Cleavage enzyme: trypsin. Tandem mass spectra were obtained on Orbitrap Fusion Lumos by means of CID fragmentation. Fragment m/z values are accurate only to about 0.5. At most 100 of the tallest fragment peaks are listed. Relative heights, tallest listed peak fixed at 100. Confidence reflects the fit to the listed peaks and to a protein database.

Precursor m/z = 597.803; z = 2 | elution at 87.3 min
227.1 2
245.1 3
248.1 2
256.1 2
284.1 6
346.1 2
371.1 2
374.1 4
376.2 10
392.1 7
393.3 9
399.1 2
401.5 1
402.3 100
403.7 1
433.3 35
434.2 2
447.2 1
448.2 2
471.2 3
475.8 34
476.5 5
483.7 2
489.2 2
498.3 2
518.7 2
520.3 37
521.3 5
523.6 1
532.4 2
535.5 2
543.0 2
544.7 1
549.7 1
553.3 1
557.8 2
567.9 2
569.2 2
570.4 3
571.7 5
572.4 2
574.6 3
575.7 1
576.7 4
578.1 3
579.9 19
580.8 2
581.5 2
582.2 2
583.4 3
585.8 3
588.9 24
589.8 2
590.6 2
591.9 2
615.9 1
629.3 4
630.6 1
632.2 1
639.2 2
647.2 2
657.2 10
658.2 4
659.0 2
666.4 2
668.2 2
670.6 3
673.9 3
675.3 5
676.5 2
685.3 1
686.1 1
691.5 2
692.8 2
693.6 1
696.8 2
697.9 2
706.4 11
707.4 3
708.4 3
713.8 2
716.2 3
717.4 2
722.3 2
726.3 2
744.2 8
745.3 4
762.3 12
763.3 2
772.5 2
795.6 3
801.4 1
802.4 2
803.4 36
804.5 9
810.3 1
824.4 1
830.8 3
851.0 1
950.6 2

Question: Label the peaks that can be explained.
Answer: y1 = 376.2; y2 = 433.3; y3 = 520.3; y4 = 706.4; y5 = 803.4; y5²⁺ = 402.3; y6²⁺ = 475.8; b2 = 245.1; b3 = 392.1; b4 = 489.2; b5 = 675.3; b6 = 762.3; y5-H2O²⁺ = 393.3; b3-H2O = 374.1; b4-H2O = 471.2; b5-H2O = 657.2; b6-H2O = 744.2; precursor-H2O²⁺ = 588.9; y2 M+1 = 434.2; y3 M+1 = 521.3; b5-H2O M+1 = 658.2; b5 M+1 = 676.5; y4 M+1 = 707.4; b6-H2O M+1 = 745.3; b6 M+1 = 763.3; y5 M+1 = 804.5

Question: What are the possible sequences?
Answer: EDFPWSGK(tmt)
Certainty: 0.99
Also possible: nothing close